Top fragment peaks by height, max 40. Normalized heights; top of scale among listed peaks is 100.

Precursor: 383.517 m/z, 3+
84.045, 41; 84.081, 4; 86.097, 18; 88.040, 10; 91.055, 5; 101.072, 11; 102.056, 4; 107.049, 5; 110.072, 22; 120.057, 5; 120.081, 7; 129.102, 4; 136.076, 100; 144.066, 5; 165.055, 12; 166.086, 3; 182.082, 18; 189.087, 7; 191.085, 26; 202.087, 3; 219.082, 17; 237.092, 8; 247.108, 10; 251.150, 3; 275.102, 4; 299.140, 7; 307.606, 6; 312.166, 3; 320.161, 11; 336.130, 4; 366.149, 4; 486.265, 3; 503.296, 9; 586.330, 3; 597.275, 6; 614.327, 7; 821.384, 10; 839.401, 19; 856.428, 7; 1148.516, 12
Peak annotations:
* 182.082 = y1 +Y
* 597.275 = b5
* 299.140 = b5++
* 839.401 = b7 +IE
* 336.130 = b3-H2O
* 821.384 = b7-H2O
* 88.040 = a1
* 189.087 = a2
* 486.265 = SRIE internal
* 84.045 = imm. E-H2O
* 86.097 = imm. L/I
* 101.072 = imm. Q
* 102.056 = imm. E
* 110.072 = imm. H
* 136.076 = imm. Y
Sequence: DTHSRIEQY - 90%
PTMs: none | Elemental formula: C48H73N15O18 | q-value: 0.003 | Protein match: Utrophin (UTRN, P46939) | Taxon: Homo sapiens

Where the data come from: Material from Homo sapiens was analysed. Conditions of this sample: extract: MHC class I immunoprecipitated peptides. Protease: none. Note that the instrument was orbitrap.